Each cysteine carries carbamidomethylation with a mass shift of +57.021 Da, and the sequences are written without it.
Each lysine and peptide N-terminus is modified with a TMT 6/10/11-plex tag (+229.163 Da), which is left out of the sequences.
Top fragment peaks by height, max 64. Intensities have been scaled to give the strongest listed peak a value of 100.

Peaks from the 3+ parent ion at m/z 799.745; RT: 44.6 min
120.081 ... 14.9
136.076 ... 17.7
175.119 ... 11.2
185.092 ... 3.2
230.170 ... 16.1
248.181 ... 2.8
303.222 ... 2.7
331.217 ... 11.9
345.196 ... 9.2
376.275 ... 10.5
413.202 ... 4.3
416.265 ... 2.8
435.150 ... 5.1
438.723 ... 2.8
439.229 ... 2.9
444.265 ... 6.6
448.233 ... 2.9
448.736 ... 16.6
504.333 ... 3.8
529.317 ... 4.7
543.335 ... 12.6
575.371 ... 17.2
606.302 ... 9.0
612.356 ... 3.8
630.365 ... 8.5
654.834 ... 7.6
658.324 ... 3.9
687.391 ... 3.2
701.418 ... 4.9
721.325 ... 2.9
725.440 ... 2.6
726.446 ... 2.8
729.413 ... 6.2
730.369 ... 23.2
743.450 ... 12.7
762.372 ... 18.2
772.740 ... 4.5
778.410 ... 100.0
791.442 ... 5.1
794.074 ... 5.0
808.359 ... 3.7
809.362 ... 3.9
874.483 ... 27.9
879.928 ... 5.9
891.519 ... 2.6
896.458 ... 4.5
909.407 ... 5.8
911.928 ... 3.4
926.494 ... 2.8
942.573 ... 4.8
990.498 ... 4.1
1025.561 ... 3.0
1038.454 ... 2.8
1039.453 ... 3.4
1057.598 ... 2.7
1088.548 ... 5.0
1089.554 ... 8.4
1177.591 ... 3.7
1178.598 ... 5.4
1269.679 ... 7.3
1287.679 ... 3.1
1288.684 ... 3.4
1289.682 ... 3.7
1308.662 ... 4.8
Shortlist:
#1 DVVWM(ox)NVPSIDPSDAQK + a sodium ion in place of a proton (+21.982 Da) (site open) - 90%
Neutral mass: 2396.213 Da
Peak annotations: 778.410 -> precursor-64^3+, 874.483 -> y6, 575.371 -> y3, 230.170 -> tag ion, 543.335 -> b3, 376.275 -> y1, 345.196 -> b1, 606.302 -> y9^2+, 1089.554 -> b7, 654.834 -> y10^2+, 444.265 -> b2, 729.413 -> b4, 701.418 -> a4, 1308.662 -> y10, 990.498 -> b6, 504.333 -> y2, 1025.561 -> b7-64, 926.494 -> b6-64

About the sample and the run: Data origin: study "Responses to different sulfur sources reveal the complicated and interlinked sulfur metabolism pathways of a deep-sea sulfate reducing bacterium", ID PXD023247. Species: Oceanidesulfovibrio marinus. Conditions of this sample: run type: fraction series; strain: CS1; material: cells. The proteins were cleaved with trypsin. Data were collected with HCD fragmentation on Q Exactive Plus.